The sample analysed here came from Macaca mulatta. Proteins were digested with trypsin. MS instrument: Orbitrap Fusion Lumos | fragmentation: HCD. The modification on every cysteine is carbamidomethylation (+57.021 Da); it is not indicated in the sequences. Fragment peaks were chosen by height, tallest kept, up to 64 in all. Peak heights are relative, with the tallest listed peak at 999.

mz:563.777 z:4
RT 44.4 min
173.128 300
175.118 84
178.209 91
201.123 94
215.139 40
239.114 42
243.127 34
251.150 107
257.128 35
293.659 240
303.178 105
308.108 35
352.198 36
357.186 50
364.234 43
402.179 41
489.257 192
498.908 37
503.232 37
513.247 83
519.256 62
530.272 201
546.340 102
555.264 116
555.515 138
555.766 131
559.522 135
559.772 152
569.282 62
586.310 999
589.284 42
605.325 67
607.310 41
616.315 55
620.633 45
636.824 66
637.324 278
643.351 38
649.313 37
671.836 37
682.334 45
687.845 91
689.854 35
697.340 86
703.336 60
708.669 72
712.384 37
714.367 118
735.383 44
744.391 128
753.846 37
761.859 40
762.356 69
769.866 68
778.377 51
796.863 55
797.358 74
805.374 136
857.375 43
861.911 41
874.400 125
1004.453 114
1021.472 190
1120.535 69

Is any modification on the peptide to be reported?
No modifications to list.

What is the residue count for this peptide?
A total of 17 residues.

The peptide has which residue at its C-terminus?
Residue: arginine (R).

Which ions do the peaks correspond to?
175.118 y1 +R | 303.178 y2 +Q | 489.257 y3 +W | 586.310 y4 +P | 293.659 y4++ | 714.367 y5 +Q | 874.400 y6 +C | 1021.472 y7 +F | 1120.535 y8 +V | 761.859 y11++ +CNK | 805.374 y12++ +S | 861.911 y13++ +L | 620.633 y14+++ +H | 708.669 y16+++ +YT | 530.272 b4 | 643.351 b5 +L | 1004.453 b8 +SCN | 616.315 b10++ +KV | 689.854 b11++ +F | 769.866 b12++ +C | 569.282 y4-NH3 | 697.340 y5-NH3 | 857.375 y6-NH3 | 796.863 y12-NH3++ | 513.247 b4-NH3 | 257.128 b4-NH3++ | 712.384 b6-H2O | 357.186 b6-NH3++ | 607.310 b10-H2O++ | 559.522 p-NH3++++ | 173.128 int(LS-CO) | 201.123 int(LS) | 239.114 int(TH) | 251.150 int(HL) | 308.108 int(FC) | 352.198 int(THL) | 402.179 int(YTH) | 559.772 p-NH3++++ 13C | 762.356 y11++ 13C | 797.358 y12-NH3++ 13C

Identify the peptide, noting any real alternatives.
* KYTHLSCNKVFCQPWQR	confident

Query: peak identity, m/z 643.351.
The annotation at m/z 643.351 is b5, which stands for the first 5 residues (KYTHL), charge 1+.